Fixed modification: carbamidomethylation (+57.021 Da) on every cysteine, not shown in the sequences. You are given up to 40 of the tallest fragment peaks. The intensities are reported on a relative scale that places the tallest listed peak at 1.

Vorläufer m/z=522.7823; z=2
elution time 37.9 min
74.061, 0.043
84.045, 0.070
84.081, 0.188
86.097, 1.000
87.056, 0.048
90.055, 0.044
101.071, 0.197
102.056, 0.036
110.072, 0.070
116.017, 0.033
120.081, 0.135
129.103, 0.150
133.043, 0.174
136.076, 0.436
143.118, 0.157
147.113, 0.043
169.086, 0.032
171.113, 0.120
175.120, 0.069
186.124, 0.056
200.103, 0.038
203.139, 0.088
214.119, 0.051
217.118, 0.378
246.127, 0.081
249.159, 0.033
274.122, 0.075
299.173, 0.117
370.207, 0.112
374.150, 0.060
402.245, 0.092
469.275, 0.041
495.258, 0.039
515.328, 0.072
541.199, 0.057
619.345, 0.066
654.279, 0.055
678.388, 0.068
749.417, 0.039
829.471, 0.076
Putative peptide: GLQAVNVCLA
Posterior probability: 0.99
Modified residues: only the fixed ones
Formula: C44H77N13O14S
Calculated monoisotopic mass: 1043.5434 Da
Error: +6.4 ppm
Source protein: Cold-shock DNA-binding domain protein (ANACAC_02047, B0MEQ0)
Protein positions: 82-91
Observed mass: 1043.550 Da
Labelled peaks: 90.055 [y1], 203.139 [y2], 171.113 [b2], 299.173 [b3], 370.207 [b4], 469.275 [b5], 143.118 [a2], 374.150 [int(NVC)], 84.045 [immonium Q-NH3], 86.097 [immonium L/I], 87.056 [immonium N], 101.071 [immonium Q], 133.043 [immonium C(cam)]

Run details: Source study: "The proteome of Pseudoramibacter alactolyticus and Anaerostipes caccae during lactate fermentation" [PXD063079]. The study's record names Anaerostipes caccae and Pseudoramibacter alactolyticus. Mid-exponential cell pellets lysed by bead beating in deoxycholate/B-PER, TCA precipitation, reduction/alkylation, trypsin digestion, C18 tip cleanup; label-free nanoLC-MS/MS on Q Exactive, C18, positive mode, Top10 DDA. Proteins were subjected to digestion with trypsin. Acquisition details: instrument Q Exactive, fragmentation HCD.